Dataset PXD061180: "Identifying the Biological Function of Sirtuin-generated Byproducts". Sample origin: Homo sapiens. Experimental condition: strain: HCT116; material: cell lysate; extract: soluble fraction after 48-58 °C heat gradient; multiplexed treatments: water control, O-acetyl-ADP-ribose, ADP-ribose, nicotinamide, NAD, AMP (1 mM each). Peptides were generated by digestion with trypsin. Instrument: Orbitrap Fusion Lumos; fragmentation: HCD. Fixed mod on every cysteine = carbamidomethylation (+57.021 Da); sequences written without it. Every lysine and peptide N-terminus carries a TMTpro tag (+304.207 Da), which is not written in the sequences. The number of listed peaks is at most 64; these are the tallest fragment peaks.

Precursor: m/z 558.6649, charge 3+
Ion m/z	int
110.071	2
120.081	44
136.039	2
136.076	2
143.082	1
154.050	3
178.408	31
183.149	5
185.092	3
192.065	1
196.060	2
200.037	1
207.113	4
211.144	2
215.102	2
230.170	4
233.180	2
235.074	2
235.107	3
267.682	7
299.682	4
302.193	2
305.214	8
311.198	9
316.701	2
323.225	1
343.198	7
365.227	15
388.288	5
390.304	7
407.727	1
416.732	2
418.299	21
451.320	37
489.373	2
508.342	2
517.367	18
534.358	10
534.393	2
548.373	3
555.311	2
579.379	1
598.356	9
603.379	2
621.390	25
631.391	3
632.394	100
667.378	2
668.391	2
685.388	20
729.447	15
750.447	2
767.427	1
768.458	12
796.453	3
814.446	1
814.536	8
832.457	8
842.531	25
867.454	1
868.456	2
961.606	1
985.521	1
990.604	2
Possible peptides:
#1 LVDPLFSM[Oxidation]K, 0.99
Chemical formula: C65[13C]14H130N12[15N]4O20S
Error: +0.6 ppm
Bonds covered: 8 of 8
Protein: Glucosamine-6-phosphate deaminase 2 (GNPDA2, Q8TDQ7)
Precursor neutral mass: 1672.973 Da
Ions assigned:
b3+: 632.394
imm. F: 120.081
y1+: 451.320
y3-CH4SO+: 621.390
b5+: 842.531
b1+: 418.299
y3+: 685.388
b2+: 517.367
b4+: 729.447
y4-CH4SO+: 768.458
y2-CH4SO+: 534.358
y3-CH4SO++: 311.198
y2+: 598.356
y4+: 832.457
cleaved tag: 305.214
a5+: 814.536
y3++: 343.198
y2-CH4SO++: 267.682
a1+: 390.304
int(PL-CO): 183.149
y2++: 299.682
int(FS-CO): 207.113
int(FS): 235.107
int(VD): 215.102
int(SM[Oxidation]): 235.074
int(PL): 211.144
y4++: 416.732
y3-H2O+: 667.378
a2+: 489.373
y4-H2O++: 407.727
y4-H2O+: 814.446